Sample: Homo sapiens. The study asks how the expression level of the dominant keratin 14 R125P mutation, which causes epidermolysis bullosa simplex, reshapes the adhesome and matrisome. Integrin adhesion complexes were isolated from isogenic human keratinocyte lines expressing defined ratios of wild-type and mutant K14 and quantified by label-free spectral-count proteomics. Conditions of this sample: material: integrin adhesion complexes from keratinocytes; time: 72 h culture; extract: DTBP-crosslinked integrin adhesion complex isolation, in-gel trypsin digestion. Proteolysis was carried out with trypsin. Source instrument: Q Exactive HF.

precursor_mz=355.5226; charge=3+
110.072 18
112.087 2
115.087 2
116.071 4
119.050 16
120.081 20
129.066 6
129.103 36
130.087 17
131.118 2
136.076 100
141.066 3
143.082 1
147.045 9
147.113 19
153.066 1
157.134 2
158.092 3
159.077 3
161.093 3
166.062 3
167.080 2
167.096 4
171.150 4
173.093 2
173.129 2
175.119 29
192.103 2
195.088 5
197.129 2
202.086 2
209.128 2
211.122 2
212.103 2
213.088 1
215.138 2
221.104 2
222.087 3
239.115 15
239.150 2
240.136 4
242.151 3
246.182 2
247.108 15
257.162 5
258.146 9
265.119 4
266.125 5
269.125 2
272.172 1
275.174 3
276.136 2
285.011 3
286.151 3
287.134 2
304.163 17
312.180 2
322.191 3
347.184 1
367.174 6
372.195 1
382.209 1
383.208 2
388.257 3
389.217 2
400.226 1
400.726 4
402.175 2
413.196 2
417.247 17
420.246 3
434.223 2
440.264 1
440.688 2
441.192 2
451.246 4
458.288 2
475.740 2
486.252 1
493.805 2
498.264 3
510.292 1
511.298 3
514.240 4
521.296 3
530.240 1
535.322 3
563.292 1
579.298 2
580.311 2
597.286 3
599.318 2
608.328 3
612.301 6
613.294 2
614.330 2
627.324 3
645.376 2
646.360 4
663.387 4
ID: YTHQFLQK - near certain
Intensity explained: 57%; Bond coverage: 7 of 7; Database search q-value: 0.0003; Protein: Inositol 1,4,5-trisphosphate-gated calcium channel ITPR3 (ITPR3, Q14573); Residues: 1227-1234; Protein's organism: Homo sapiens; Observed mass: 1063.546 Da; Stretches of unproven order: none
Fragment annotation: {"136.076": "imm Y", "129.103": "y1-H2O", "120.081": "imm F", "147.113": "y1", "110.072": "imm H", "130.087": "y1-NH3", "247.108": "b2-H2O", "239.115": "int TH", "258.146": "y2-NH3", "367.174": "int THQ", "266.125": "int HQ", "257.162": "y2-H2O", "514.240": "int THQF", "265.119": "b2", "400.726": "y6++", "663.387": "y5", "646.360": "y5-NH3", "451.246": "y7++", "275.174": "y2", "242.151": "int LQ", "535.322": "y4", "388.257": "y3", "389.217": "int QFL", "276.136": "int QF", "211.122": "int TH-CO", "413.196": "int HQF", "221.104": "int TH-H2O", "402.175": "b3", "530.240": "b4"}